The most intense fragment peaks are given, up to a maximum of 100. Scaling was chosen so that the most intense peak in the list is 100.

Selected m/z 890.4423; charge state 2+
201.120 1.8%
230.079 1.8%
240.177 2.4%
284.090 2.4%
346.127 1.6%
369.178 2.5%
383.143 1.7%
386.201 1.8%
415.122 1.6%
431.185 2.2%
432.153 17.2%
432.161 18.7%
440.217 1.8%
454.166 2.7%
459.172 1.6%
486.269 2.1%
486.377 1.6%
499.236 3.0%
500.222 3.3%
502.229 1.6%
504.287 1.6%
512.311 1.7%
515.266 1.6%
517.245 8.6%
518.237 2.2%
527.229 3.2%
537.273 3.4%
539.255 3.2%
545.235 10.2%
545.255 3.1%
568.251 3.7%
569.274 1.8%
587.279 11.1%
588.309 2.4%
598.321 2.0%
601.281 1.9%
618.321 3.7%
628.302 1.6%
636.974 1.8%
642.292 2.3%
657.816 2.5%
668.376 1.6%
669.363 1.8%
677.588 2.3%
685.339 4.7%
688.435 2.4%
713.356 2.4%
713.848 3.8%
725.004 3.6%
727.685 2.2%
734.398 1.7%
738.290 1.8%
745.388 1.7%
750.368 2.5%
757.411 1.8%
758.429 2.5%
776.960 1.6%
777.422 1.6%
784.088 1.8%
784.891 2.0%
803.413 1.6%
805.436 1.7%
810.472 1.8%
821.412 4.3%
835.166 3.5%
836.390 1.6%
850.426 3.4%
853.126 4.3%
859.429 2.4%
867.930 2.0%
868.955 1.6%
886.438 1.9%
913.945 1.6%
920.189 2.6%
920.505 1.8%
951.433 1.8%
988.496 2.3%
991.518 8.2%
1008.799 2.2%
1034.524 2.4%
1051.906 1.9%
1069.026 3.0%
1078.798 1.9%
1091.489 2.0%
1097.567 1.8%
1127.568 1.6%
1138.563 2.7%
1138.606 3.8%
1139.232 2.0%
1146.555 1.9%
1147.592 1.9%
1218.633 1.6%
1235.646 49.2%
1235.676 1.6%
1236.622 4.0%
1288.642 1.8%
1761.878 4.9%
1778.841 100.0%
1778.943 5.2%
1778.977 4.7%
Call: MANDIPFGLSNSVWTK
Probability correct: 0.90
Competing matches: none found
Monoisotopic mass: 1778.8662 Da | Precursor mass error: +2.2 ppm | Explained intensity: 27% | Backbone bonds with an ion: 6 of 15 | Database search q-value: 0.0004 | Stretches of unproven order: M1-D4, G8-L9, N11-K16
Peak annotations: 415.122 is b4-NH3+, 432.153 is b4+, 517.245 is a5+, 527.229 is b5-H2O+, 545.235 is b5+, 618.321 is y11++, 642.292 is b6+, 734.398 is y6+, 803.413 is y7-H2O+, 821.412 is y7+, 991.518 is y9+, 1138.606 is y10+, 1218.633 is y11-NH3+, 1235.646 is y11+

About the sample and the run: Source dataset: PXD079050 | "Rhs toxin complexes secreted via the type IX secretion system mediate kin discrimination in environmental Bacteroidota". The sample analysed here came from Chryseobacterium nematophagum. Proteins were subjected to digestion with trypsin. The instrument was timsTOF HT.